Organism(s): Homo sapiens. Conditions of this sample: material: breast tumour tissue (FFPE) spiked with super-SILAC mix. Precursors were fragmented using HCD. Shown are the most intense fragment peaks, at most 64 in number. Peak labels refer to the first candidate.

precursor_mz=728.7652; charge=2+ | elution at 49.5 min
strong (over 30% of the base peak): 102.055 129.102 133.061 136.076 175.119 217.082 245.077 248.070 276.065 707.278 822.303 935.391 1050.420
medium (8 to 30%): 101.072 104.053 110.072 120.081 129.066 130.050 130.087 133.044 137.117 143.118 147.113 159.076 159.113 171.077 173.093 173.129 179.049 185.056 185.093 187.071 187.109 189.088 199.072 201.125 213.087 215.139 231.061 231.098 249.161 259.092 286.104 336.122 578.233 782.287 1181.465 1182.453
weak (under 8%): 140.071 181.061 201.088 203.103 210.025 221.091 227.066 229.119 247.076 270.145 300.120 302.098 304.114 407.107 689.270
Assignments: y1 = 133.06, y4 = 578.23, y5 = 707.28, y6 = 822.30, y7 = 935.39, y8 = 1050.42, y9 = 1181.47, b2 = 276.07, b3 = 407.11, y5-H2O = 689.27, a2 = 248.07, immonium E = 102.06, immonium M = 104.05, immonium C(cam) = 133.04
Match: N[Deamidated]C[Carbamidomethyl]MDIDEC[Carbamidomethyl]ERN (almost certain, 99%)
Modifications: deamidation on N1, carbamidomethylation on C2 and carbamidomethylation on C8 | Molecular formula: C53H85N17O25S3 | Error: +6.4 ppm | Protein: Fibrillin-2 (FBN2, P35556) | Residues: 1155-1165 | Species: Homo sapiens | Observed mass: 1455.516 Da | Stretches of unproven order: N1-C2, C8-R10